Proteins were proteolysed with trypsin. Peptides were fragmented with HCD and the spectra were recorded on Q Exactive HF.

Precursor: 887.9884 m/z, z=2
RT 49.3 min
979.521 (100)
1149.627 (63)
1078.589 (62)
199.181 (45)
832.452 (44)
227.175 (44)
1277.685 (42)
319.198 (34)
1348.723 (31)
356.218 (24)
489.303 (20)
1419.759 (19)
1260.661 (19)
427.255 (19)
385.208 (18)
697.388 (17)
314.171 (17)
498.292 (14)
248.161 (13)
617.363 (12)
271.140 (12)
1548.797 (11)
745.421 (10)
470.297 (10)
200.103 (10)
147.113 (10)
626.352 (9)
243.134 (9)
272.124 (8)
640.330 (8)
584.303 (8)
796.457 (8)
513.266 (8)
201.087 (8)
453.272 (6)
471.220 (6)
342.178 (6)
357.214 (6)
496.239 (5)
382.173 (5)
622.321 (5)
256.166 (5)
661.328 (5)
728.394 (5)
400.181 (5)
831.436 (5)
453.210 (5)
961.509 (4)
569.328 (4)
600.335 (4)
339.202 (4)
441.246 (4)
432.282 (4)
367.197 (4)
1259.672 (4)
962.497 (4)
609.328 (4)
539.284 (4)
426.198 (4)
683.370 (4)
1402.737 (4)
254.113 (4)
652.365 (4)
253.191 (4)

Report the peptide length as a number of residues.
Residues: 17.

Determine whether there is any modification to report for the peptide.
No, none to report.

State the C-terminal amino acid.
Residue: lysine (K).

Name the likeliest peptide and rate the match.
LLEAAQAVFSQQGIATK
Confidence: confident

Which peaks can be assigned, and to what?
y9 at 979.521; y11 at 1149.627; y10 at 1078.589; a2 at 199.181; y8 at 832.452; b2 at 227.175; y12 at 1277.685; y3 at 319.198; y13 at 1348.723; b3 at 356.218; y5 at 489.303; y14 at 1419.759; y12-NH3 at 1260.661; b4 at 427.255; internal LEAA at 385.208; b7 at 697.388; internal LEA at 314.171; b5 at 498.292; y2 at 248.161; y6 at 617.363; internal AAQ at 271.140; y15 at 1548.797; y7 at 745.421; a5 at 470.297; internal AQ at 200.103; y1 at 147.113; b6 at 626.352; internal LE at 243.134; internal EAA at 272.124; b8 at 796.457; internal EA at 201.087; internal AAQA at 342.178; y7-NH3 at 728.394; internal EAAQ at 400.181; y9-H2O at 961.509; y6-NH3 at 600.335; y4 at 432.282; y12-H2O at 1259.672; y9-NH3 at 962.497; b6-NH3 at 609.328; y14-NH3 at 1402.737; internal EAA-H2O at 254.113

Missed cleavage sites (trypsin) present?
The peptide contains none.

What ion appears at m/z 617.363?
m/z 617.363 represents y6, namely the last 6 residues (QGIATK), charge 1+.

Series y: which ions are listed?
y1, y2, y3, y4, y5, y6, y7, y8, y9, y10, y11, y12, y13, y14 and y15.